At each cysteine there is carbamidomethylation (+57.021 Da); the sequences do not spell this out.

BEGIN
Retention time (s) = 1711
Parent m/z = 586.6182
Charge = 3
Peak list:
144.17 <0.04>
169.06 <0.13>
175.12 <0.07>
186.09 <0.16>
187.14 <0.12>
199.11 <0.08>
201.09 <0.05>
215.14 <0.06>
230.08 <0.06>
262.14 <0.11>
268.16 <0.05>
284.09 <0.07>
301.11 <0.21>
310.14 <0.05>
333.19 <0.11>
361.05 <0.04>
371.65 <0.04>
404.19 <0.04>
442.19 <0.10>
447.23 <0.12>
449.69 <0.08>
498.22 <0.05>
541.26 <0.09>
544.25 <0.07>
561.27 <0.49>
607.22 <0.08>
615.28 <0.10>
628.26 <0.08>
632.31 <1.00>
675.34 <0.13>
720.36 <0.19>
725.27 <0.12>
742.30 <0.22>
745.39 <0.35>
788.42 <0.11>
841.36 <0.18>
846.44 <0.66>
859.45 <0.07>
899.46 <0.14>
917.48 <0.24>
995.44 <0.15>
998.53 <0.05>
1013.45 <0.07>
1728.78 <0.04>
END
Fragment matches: 175.12 (y1 +R); 333.19 (y3 +GT); 447.23 (y4 +N); 561.27 (y5 +N); 632.31 (y6 +A); 745.39 (y7 +I); 846.44 (y8 +T); 917.48 (y9 +A); 186.09 (b2 +AN); 301.11 (b3 +D); 628.26 (b6 +PTE); 742.30 (b7 +N); 841.36 (b8 +V); 1013.45 (b10 +AT); 544.25 (y5-NH3); 615.28 (y6-NH3); 899.46 (y9-H2O); 998.53 (y10-H2O); 720.36 (y14-H2O^2); 169.06 (b2-NH3); 284.09 (b3-NH3); 725.27 (b7-NH3); 995.44 (b10-H2O); 187.14 (int TI-CO); 199.11 (int PT); 215.14 (int TI); 230.08 (int ND); 442.19 (int PTEN); 541.26 (int PTENV)
Best match: ANDPTENVATIANNGTR (prob. 0.99)
Elemental formula: C70H116N24O29; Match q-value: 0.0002; Protein's organism: Mycolicibacterium smegmatis

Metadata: Origin (species): Mycolicibacterium smegmatis. Conditions of this sample: material: cells; genotype: CarD-FLAG; treatment: anhydrotetracycline induction; dose: 1 ng/mL anhydrotetracycline; time: stationary phase (24 h); medium: Middlebrook 7H9 with 0.2% glycerol and 0.05% Tween 80; extract: anti-FLAG immunoprecipitation eluate. The protease here was trypsin. Fragment spectra were generated by HCD and measured on Orbitrap Fusion Lumos.